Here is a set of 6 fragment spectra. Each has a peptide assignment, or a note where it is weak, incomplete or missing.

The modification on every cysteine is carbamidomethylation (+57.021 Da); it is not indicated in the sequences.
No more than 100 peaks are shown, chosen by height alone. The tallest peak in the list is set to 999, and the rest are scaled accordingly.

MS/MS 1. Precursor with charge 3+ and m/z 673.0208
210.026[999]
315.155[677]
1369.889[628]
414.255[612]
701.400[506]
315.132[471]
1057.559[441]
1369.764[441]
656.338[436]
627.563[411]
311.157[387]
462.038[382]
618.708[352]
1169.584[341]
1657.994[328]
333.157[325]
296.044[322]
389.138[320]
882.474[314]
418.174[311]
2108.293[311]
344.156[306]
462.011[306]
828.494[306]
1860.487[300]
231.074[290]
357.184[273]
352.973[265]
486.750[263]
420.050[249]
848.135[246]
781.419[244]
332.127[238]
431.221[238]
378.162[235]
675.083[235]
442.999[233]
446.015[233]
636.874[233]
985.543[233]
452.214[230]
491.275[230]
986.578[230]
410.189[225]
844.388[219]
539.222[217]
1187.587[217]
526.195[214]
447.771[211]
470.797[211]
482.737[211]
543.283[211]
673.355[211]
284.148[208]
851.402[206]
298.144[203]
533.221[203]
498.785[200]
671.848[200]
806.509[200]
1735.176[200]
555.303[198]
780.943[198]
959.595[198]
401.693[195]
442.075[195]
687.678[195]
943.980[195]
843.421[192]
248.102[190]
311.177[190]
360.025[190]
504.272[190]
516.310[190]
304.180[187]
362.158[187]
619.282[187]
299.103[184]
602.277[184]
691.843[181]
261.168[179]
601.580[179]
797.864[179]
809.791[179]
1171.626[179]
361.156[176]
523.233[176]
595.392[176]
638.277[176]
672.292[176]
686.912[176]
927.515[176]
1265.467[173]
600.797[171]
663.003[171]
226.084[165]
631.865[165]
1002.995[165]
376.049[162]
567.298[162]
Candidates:
  AENFICEVNIPTIELVR, 90%
Explained intensity: 6%
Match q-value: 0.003
Ions assigned: 315.13 b3 | 414.26 y7++ | 470.80 y8++ | 516.31 y4

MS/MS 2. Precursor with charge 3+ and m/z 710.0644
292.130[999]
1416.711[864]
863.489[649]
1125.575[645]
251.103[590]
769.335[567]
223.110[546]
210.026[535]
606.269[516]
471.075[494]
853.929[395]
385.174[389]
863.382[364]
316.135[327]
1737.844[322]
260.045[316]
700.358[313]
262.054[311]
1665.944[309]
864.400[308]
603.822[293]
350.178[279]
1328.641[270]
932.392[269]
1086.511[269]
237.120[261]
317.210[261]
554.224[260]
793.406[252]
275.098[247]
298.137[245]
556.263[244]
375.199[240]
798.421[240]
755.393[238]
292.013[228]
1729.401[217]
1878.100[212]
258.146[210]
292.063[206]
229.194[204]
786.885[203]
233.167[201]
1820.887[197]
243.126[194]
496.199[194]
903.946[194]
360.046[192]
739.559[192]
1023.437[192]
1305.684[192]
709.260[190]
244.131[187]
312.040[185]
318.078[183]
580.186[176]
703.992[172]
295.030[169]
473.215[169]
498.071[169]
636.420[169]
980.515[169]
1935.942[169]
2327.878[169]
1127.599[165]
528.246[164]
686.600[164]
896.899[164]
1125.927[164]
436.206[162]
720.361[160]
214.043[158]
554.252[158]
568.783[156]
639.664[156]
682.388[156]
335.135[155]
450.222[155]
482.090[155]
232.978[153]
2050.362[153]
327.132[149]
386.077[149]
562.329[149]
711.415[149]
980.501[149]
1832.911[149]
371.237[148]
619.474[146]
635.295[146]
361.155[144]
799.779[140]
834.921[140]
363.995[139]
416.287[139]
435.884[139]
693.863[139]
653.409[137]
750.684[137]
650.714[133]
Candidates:
  SYVLNNWKPIDNTPLLIK, 60%
Ions assigned: 223.11 a2 | 251.10 b2 | 350.18 b3 | 562.33 y10++ | 1665.94 y14 | 1878.10 y16

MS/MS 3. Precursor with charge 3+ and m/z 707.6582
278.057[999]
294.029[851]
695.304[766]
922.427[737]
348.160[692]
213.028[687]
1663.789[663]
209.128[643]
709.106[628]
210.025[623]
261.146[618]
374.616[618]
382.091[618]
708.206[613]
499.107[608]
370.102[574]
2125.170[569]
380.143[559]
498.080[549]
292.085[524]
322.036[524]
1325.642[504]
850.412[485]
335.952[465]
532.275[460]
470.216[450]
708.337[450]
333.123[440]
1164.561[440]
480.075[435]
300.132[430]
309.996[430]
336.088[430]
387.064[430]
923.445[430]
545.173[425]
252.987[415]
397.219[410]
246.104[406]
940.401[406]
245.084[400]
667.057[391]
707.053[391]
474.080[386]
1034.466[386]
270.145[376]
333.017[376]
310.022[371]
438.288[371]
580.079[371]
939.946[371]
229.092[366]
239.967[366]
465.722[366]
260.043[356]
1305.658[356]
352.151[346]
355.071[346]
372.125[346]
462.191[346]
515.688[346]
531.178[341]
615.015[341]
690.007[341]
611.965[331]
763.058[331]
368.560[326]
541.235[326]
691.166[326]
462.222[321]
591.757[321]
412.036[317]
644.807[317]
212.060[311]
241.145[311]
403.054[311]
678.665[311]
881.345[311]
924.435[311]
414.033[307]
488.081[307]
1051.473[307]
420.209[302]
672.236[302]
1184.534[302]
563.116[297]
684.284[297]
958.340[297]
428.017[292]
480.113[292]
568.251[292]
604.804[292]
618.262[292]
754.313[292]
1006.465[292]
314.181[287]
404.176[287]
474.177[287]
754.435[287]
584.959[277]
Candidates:
  NNINSNNWLENFEELDR, 90%
Explained intensity: 8%
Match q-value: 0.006
Ions assigned: 229.09 b2 | 314.18 a3 | 532.28 y4 | 754.31 b7-NH3 | 922.43 y7 | 940.40 b8-NH3 | 1051.47 y8 | 1164.56 y9

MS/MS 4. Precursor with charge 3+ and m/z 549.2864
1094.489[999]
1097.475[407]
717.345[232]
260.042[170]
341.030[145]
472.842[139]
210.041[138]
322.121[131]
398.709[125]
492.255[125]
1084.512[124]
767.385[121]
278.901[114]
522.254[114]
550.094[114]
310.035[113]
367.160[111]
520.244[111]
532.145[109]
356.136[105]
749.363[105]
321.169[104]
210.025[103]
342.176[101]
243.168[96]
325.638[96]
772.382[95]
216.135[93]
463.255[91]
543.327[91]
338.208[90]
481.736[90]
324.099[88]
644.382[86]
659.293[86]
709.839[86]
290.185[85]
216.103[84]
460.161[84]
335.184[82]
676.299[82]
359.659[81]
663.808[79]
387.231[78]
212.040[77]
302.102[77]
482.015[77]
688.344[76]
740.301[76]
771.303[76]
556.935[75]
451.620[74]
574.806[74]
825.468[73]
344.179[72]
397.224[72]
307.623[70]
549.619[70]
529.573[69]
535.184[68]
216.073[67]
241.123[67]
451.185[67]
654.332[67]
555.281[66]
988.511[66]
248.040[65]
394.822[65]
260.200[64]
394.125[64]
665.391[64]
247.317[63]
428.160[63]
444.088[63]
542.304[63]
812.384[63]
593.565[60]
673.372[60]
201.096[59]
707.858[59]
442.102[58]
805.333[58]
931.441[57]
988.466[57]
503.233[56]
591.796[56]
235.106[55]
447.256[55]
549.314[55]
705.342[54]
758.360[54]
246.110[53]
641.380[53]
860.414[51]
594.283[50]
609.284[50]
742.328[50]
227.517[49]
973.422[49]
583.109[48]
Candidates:
  IVKETSQSDDPIWK, 90%
Explained intensity: 6%
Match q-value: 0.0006
Ions assigned: 321.17 y5-NH3++ | 543.33 y4 | 717.35 y12++ | 758.36 y13-NH3++ | 860.41 y7 | 988.47 y8

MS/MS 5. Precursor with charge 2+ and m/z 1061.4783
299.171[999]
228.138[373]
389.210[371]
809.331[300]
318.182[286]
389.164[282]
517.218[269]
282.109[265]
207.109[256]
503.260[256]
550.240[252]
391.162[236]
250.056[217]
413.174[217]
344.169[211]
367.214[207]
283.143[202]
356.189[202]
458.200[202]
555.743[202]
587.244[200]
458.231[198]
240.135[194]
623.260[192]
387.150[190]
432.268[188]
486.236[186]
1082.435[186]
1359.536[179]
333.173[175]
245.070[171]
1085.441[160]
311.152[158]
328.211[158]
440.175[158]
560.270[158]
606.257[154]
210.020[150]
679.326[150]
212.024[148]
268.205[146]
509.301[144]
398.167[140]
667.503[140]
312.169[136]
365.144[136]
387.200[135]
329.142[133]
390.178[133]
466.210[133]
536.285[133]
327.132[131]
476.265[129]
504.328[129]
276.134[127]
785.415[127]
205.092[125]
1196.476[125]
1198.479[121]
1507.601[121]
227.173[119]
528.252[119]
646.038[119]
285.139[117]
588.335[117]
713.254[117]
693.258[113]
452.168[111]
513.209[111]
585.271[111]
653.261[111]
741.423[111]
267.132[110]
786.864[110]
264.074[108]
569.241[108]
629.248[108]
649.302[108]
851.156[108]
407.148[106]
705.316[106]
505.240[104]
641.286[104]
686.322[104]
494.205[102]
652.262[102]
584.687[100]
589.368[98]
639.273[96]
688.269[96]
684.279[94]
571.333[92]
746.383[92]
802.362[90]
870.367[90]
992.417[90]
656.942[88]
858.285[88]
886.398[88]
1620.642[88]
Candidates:
  NIAFGIFYNSGEVCCAGSR, 90%
Explained intensity: 16%
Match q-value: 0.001
Ions assigned: 299.17 b3 | 486.24 b5-NH3 | 503.26 b5 | 550.24 y5 | 746.38 b7-NH3 | 809.33 y7 | 1082.44 y10 | 1196.48 y11 | 1359.54 y12

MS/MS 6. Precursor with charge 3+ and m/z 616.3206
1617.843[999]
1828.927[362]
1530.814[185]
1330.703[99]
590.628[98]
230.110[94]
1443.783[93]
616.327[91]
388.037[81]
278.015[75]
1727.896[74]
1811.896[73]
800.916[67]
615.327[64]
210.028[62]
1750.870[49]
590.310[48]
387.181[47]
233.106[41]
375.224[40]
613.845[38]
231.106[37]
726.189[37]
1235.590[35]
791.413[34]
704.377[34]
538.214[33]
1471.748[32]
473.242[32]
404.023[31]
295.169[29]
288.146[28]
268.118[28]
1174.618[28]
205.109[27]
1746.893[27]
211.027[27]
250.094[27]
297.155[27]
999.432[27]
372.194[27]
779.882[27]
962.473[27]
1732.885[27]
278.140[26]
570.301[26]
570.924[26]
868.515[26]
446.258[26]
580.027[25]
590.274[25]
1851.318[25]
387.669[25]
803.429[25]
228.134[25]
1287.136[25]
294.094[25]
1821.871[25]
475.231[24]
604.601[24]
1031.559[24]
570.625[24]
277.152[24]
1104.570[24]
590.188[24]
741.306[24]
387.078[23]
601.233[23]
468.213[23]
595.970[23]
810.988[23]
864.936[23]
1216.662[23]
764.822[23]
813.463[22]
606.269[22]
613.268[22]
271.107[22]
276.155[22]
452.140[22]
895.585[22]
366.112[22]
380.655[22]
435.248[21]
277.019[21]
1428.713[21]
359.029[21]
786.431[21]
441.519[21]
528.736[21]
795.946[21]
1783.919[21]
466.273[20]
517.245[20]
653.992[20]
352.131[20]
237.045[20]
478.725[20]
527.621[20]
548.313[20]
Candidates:
  TQSSLDEGVRNITAVEK, 90%
Explained intensity: 36%
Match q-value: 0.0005
Ions assigned: 230.11 b2 | 276.16 y2 | 375.22 y3 | 446.26 y4 | 800.92 y15-NH3++ | 864.94 y16-NH3++ | 1330.70 y12 | 1443.78 y13 | 1530.81 y14 | 1617.84 y15 | 1727.90 y16-H2O

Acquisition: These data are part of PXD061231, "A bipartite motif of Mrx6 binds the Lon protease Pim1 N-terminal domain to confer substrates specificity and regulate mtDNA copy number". Species sampled: Saccharomyces cerevisiae. The study asks how the Pet20-domain protein Mrx6, with Pet20 and Mam33, regulates mitochondrial DNA copy number in budding yeast through the Lon protease Pim1. Mitochondrial proteomes and immunoprecipitates from wild-type and mutant strains were analysed by LC-MS/MS to find proteins stabilised when the Mrx6-Pim1 interaction is lost. Proteolysis: trypsin. Instrument | impact II. These are deconvoluted peaks, so an ion of higher charge, the precursor included, can appear at its 1+ m/z.